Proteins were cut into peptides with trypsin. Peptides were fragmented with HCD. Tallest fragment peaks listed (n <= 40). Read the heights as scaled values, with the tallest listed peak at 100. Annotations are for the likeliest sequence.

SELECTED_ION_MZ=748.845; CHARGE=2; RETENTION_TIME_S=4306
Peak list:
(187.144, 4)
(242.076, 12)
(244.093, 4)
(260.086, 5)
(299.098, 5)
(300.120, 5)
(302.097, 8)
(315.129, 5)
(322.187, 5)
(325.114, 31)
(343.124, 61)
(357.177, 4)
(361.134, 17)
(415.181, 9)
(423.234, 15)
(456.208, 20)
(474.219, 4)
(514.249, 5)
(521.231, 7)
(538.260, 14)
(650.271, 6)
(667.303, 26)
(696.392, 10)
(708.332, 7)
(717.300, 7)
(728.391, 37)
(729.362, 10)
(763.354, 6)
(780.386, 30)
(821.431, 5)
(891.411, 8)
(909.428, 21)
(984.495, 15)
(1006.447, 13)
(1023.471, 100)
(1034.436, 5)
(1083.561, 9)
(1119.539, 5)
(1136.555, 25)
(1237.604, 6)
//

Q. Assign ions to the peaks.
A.
322.187  y2+ +FR
423.234  y3+ +T
538.260  y4+ +D
667.303  y5+ +E
780.386  y6+ +I
909.428  y7+ +E
1023.471  y8+ +N
1136.555  y9+ +I
1237.604  y10+ +T
260.086  b2+ +[Carbamyl]-DT
361.134  b3+ +T
474.219  b4+ +I
717.300  b6+ +NE
521.231  y4-NH3+
650.271  y5-NH3+
763.354  y6-NH3+
891.411  y7-H2O+
1006.447  y8-NH3+
242.076  b2-H2O+
343.124  b3-H2O+
456.208  b4-H2O+
244.093  int NE
357.177  int INE

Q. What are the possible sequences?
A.
1. [Carbamyl]-DTTINEIEDTFR (confidence 0.99)